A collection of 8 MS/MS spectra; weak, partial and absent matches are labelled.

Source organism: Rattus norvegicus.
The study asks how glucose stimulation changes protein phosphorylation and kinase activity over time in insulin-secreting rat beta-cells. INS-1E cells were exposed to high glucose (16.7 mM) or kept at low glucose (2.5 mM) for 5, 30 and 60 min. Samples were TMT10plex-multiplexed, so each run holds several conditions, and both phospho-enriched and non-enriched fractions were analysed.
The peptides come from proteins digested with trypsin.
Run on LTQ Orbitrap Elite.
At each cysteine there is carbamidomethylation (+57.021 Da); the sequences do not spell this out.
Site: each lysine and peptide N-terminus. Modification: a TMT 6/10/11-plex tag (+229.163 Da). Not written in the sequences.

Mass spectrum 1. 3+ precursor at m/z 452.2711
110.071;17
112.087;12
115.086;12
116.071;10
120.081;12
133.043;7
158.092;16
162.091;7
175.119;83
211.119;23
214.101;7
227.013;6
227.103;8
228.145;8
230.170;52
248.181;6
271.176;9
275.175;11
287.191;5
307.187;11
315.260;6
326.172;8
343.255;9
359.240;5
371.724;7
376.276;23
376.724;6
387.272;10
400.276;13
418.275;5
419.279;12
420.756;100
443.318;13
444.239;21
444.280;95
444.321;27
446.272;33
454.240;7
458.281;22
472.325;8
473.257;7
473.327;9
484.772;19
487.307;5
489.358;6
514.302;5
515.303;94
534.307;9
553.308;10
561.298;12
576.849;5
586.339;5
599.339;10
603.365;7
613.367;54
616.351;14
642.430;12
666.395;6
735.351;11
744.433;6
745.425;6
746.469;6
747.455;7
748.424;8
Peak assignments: {"175.119": "y1 +R", "387.272": "y3 +VI", "613.367": "y5 +PE", "307.187": "y5^2", "420.756": "y7^2 +AR", "287.191": "b1 +G", "400.276": "b2 +L", "515.303": "b3 +D", "586.339": "b4 +A", "371.724": "b5^2 +R", "484.772": "b7^2 +PE", "534.307": "b8^2 +V", "158.092": "y1-NH3", "271.176": "y2-NH3", "376.724": "y6-NH3^2", "487.307": "a3", "446.272": "p-H2O^3", "227.103": "int PE", "228.145": "int AR", "326.172": "int PEV", "454.240": "int ARPE", "112.087": "R-NH3 immonium", "230.170": "tag ion"}
Best match: GLDARPEVIR (secure, 99%)
Formula: C56[13C]4H104N17[15N]O17; Theoretical neutral mass: 1353.7931 Da; Matched intensity: 53%; Protein: Cadherin-1 (Cdh1, Q9R0T4)

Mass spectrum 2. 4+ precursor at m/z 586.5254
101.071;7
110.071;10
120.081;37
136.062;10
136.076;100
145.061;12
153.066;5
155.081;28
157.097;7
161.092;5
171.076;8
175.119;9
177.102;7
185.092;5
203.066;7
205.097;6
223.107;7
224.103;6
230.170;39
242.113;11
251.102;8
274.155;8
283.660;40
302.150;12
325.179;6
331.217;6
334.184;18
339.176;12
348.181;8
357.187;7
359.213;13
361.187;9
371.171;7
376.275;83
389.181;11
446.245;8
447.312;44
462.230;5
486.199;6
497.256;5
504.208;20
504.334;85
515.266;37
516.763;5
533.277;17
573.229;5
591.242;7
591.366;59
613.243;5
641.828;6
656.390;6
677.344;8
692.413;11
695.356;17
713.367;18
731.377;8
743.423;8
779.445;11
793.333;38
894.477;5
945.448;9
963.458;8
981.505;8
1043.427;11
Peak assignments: {"376.275": "y1 +K", "447.312": "y2 +A", "504.334": "y3 +G", "591.366": "y4 +S", "692.413": "y5 +T", "779.445": "y6 +S", "894.477": "y7 +D", "981.505": "y8 +S", "641.828": "y11^2 +PGF", "359.213": "b1 +E", "446.245": "b2 +S", "613.243": "b3 +S(+79.97)", "515.266": "b3-H3PO4", "713.367": "b5-H3PO4", "793.333": "b5-H2O", "963.458": "b7-H3PO4", "1043.427": "b7-H2O", "331.217": "a1", "145.061": "int SG", "155.081": "int PG", "157.097": "int SP-CO", "177.102": "int GF-CO", "185.092": "int SP", "203.066": "int SD", "205.097": "int GF", "223.107": "int YS-CO", "224.103": "int SPG-H2O", "242.113": "int SPG", "251.102": "int YS", "302.150": "int PGF", "389.181": "int SPGF", "504.208": "int PGFSD", "591.242": "int PGFSDS", "120.081": "F immonium", "136.076": "Y immonium", "230.170": "tag ion"}
Best match: ESS(+79.97)PTYSPGFSDSTSGAK (favoured, 70%); ESSPTYS(+79.97)PGFSDSTSGAK (outside chance, 20%)
Same sequence; the site is what is uncertain.
Protein: Microtubule-associated protein 1B (Map1b, P15205)

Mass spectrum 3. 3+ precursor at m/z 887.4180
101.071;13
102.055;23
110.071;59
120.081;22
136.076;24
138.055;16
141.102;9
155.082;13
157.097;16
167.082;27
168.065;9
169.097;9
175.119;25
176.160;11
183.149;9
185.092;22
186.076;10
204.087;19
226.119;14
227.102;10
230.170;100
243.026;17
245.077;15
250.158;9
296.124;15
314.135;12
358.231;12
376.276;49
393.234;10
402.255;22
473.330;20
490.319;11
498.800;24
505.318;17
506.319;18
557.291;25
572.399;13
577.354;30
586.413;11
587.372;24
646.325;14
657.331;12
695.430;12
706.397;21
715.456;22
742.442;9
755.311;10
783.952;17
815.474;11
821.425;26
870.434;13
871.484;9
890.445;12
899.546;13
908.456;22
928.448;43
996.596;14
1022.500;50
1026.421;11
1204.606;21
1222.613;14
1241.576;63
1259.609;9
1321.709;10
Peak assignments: {"175.119": "y1 +R", "755.311": "y6", "1026.421": "y9 +PSS", "393.234": "b1 +Y", "506.319": "b2 +L", "577.354": "b3 +A", "706.397": "b4 +E", "821.425": "b5 +D", "908.456": "b6 +S", "1022.500": "b7 +N", "1222.613": "b9 +IS", "657.331": "y6-H3PO4", "928.448": "y9-H3PO4", "1241.576": "y12-H3PO4", "890.445": "b6-H2O", "1204.606": "b9-H2O", "296.124": "int PSE-H2O", "314.135": "int PSE", "101.071": "Q immonium", "102.055": "E immonium", "136.076": "Y immonium", "230.170": "tag ion"}
Best match: YLAEDSNISVPSEPSSPQS(+79.97)STR (uncertain, 45%); YLAEDSNISVPSEPSSPQSS(+79.97)TR (outside chance, 35%); YLAEDSNISVPSEPSSPQSST(+79.97)R (outside chance, 20%)
Same sequence; the site is what is uncertain.

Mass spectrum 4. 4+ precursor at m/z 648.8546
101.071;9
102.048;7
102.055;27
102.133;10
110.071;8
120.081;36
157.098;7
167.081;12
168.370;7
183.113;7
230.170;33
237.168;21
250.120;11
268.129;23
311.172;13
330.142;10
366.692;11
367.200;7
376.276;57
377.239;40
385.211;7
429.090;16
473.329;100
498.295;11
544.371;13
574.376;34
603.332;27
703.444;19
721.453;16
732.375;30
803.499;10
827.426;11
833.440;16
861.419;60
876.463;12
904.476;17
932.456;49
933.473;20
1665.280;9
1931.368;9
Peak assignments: {"376.276": "y1 +K", "473.329": "y2 +P", "237.168": "y2^2", "574.376": "y3 +T", "377.239": "b1 +F", "603.332": "b3 +PE", "732.375": "b4 +E", "861.419": "b5 +E", "932.456": "b6 +A", "330.142": "int SQN", "385.211": "int PSTV", "498.295": "int PSTVL", "101.071": "Q immonium", "102.055": "E immonium", "120.081": "F immonium", "230.170": "tag ion"}
Best match: FPEEEAPSTVLSQNLFTPK (secure, 99%)
Formula: C113[13C]8H188N24[15N]2O36; Theoretical neutral mass: 2591.3889 Da; Matched intensity: 65%; Protein: Dolichyl-diphosphooligosaccharide--protein glycosyltransferase subunit 2 (Rpn2, P25235)

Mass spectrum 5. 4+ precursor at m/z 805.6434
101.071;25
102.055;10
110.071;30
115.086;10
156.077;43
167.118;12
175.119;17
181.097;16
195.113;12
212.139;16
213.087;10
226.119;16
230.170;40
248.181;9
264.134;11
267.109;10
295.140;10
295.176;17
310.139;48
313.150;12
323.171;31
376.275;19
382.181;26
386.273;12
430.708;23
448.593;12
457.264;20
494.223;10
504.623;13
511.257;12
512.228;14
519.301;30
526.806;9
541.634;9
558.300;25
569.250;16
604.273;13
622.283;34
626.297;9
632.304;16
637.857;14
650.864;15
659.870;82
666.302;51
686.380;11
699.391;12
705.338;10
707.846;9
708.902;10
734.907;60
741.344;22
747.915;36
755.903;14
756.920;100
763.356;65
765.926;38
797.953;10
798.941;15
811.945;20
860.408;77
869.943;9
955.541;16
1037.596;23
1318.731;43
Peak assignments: {"156.077": "y1 +H", "512.228": "y4 +PMQ", "569.250": "y5 +G", "666.302": "y6 +P", "763.356": "y7 +P", "382.181": "y7^2", "860.408": "y8 +P", "430.708": "y8^2", "741.344": "y14^2", "386.273": "b1 +R", "1037.596": "b8", "519.301": "b8^2", "869.943": "b14^2", "267.109": "y2-NH3", "1318.731": "b11-H3PO4", "659.870": "b11-H3PO4^2", "756.920": "b13-H3PO4^2", "167.118": "int PP-CO", "195.113": "int PP", "213.087": "int PD", "226.119": "int PQ", "295.140": "int PSQ-H2O", "310.139": "int PPD", "313.150": "int PSQ", "323.171": "int PPQ", "494.223": "int PPDPS", "622.283": "int PPDPSQ", "632.304": "int PPQPPD", "101.071": "Q immonium", "110.071": "H immonium", "230.170": "tag ion"}
Best match: RPTTPGPTPTT(+79.97)PPQPPDPSQPPPGPMQH (favoured, 65%); RPTTPGPTPT(+79.97)TPPQPPDPSQPPPGPMQH (outside chance, 20%)
Same sequence; the site is what is uncertain.
Protein: E3 ubiquitin-protein ligase PPP1R11 (Ppp1r11, Q6MFY6)

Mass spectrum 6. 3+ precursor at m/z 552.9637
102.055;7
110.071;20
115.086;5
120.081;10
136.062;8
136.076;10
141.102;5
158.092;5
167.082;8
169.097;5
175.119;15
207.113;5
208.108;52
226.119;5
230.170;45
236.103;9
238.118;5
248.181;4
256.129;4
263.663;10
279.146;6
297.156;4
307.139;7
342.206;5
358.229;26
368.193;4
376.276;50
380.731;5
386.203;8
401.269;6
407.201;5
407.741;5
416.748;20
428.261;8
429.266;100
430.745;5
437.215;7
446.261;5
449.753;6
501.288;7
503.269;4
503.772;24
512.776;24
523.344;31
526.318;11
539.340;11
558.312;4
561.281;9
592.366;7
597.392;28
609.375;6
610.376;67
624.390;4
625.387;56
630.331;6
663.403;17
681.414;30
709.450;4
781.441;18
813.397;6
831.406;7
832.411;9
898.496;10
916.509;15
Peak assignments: {"376.276": "y1 +K", "523.344": "y2 +F", "610.376": "y3 +S", "681.414": "y4 +A", "358.229": "b1 +Q", "429.266": "b2 +A", "526.318": "b3 +P", "625.387": "b4 +V", "592.366": "y3-H2O", "663.403": "y4-H2O", "380.731": "y5-H2O^2", "781.441": "b6-H3PO4", "401.269": "a2", "597.392": "a4", "141.102": "int AP-CO", "169.097": "int AP", "238.118": "int PAS-H2O", "256.129": "int PAS", "120.081": "F immonium", "230.170": "tag ion"}
Best match: QAPVSS(+79.97)PASFK (probable, 85%); QAPVS(+79.97)SPASFK (outside chance, 10%)
Same sequence; the site is what is uncertain.
Formula: C66[13C]8H120N15[15N]2O23P; Theoretical neutral mass: 1655.8690 Da; Matched intensity: 56%; Protein: E3 SUMO-protein ligase RanBP2 (Ranbp2, A0A8I5YC36)

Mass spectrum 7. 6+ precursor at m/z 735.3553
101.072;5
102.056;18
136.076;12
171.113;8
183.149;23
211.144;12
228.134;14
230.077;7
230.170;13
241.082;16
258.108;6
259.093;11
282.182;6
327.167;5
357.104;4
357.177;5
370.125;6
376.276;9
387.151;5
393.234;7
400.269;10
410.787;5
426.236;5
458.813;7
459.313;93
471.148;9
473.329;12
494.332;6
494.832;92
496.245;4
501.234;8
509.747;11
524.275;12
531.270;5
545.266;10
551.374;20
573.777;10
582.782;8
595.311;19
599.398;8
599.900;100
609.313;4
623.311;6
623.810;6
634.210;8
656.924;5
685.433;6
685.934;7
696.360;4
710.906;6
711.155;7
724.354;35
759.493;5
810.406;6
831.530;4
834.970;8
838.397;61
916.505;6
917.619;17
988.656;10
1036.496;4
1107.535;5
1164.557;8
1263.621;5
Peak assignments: {"376.276": "y1 +K", "410.787": "y3^2 +SK", "917.619": "y4 +P", "459.313": "y4^2", "988.656": "y5 +A", "494.832": "y5^2", "551.374": "y6^2 +I", "599.900": "y7^2 +P", "400.269": "y7^3", "656.924": "y8^2 +N", "685.433": "y9^2 +G", "393.234": "b1 +Y", "524.275": "b2 +M", "595.311": "b3 +A", "724.354": "b4 +E", "838.397": "b5 +N", "1036.496": "b7 +PT", "1107.535": "b8 +A", "1164.557": "b9 +G", "1263.621": "b10 +V", "834.970": "y12-H3PO4^2", "916.505": "y13-H3PO4^2", "696.360": "a4", "810.406": "a5", "183.149": "int PI-CO", "211.144": "int PI", "228.134": "int VQ", "230.077": "int DN", "241.082": "int EE-H2O", "258.108": "int QE", "259.093": "int EE", "282.182": "int PIA", "327.167": "int PTAG", "357.177": "int VQE", "387.151": "int QEE", "426.236": "int PTAGV", "101.072": "Q immonium", "102.056": "E immonium", "136.076": "Y immonium", "230.170": "tag ion", "685.934": "y9^2+i"}
Best match: YMAENPTAGVVQEEEEDNLEYDS(+79.97)DGNPIAPSKK (probable, 95%)
Formula: C178[13C]12H296N42[15N]3O70PS; Theoretical neutral mass: 4406.0758 Da; Matched intensity: 81%; Protein: ATP-dependent RNA helicase DDX42 (Ddx42, A0A8I5ZLP6)

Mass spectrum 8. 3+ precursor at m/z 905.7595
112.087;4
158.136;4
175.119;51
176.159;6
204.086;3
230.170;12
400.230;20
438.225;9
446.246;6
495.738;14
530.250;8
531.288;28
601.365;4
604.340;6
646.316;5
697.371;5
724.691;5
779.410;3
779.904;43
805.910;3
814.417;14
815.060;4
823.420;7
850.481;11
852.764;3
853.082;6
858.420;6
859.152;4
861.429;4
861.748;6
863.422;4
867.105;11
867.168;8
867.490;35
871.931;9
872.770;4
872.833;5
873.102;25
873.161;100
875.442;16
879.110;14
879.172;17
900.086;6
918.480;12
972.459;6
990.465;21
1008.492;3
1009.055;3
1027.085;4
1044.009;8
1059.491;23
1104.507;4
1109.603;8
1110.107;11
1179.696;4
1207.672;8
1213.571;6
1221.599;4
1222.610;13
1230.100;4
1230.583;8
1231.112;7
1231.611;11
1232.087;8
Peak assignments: {"175.119": "y1 +R", "531.288": "y4 +LQD", "646.316": "y5 +D", "779.904": "y11^2", "446.246": "b2 +TD", "875.442": "b6", "438.225": "b6^2", "990.465": "b7 +D", "495.738": "b7^2", "863.422": "b11^2", "1213.571": "b17^2", "871.931": "y13-H3PO4^2", "858.420": "b6-NH3", "972.459": "b7-H2O", "1059.491": "b8-H3PO4", "530.250": "b8-H3PO4^2", "1044.009": "b15-H3PO4^2", "873.102": "p-H3PO4^3", "900.086": "p-NH3^3", "112.087": "R-NH3 immonium", "230.170": "tag ion"}
Best match: TDRGTDDS(+79.97)PKNSQEDLQDR (probable, 90%); TDRGTDDSPKNS(+79.97)QEDLQDR (outside chance, 5%)
Same sequence; the site is what is uncertain.
Formula: C100[13C]8H178N31[15N]2O46P; Theoretical neutral mass: 2714.2550 Da; Matched intensity: 42%